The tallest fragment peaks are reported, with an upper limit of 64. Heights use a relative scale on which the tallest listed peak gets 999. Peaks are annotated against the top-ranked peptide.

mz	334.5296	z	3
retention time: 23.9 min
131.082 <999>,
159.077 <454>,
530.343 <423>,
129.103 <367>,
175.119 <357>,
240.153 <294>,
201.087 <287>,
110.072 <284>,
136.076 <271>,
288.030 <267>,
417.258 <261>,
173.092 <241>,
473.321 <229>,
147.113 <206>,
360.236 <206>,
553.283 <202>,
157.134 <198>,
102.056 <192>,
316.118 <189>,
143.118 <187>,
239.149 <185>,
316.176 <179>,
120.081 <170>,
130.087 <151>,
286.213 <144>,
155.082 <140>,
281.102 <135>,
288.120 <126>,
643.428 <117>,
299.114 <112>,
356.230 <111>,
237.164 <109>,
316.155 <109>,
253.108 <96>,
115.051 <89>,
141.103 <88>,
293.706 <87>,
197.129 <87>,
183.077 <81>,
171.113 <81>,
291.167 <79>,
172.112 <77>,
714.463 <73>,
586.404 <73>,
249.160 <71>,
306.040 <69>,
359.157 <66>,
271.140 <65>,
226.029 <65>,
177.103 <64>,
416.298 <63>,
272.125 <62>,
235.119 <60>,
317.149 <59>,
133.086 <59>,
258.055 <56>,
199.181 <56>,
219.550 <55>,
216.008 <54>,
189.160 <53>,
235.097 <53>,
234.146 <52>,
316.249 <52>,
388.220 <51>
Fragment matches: y(1)+ +R at 175.119, y(2)+ +K(+114.04) at 417.258, y(3)+ +L at 530.343, y(4)+ +I at 643.428, y(5)+ +A at 714.463, b(2)+ +SA at 159.077, b(3)+ +E at 288.120, b(4)+ +A at 359.157, a(2)+ at 131.082, internal AEA at 272.125, imm(E) at 102.056
Suggested sequence: SAEAILK(+114.04)R
Certainty: confident, 99%
Modifications: a diglycine remnant of ubiquitin on K7
Calculated monoisotopic mass: 1000.5665 Da
Error: +0.4 ppm
Backbone bonds with an ion: 6 of 7
Protein match: Rabankyrin-5 (ANKFY1, Q9P2R3)
Protein positions: 852-859
Species: Homo sapiens
Neutral mass: 1000.567 Da

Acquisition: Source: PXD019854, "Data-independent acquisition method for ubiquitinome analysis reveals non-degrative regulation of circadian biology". The sample was taken from Homo sapiens. The sample: strain: U2OS; material: cells; treatment: MG132 (proteasome inhibitor); dose: 10 µM; time: 4 h; medium: DMEM with 10% fetal bovine serum; extract: diGly (K-ε-GG) antibody enrichment; fraction: pool P2. Digest: trypsin. Which instrument and fragmentation? Q Exactive and HCD.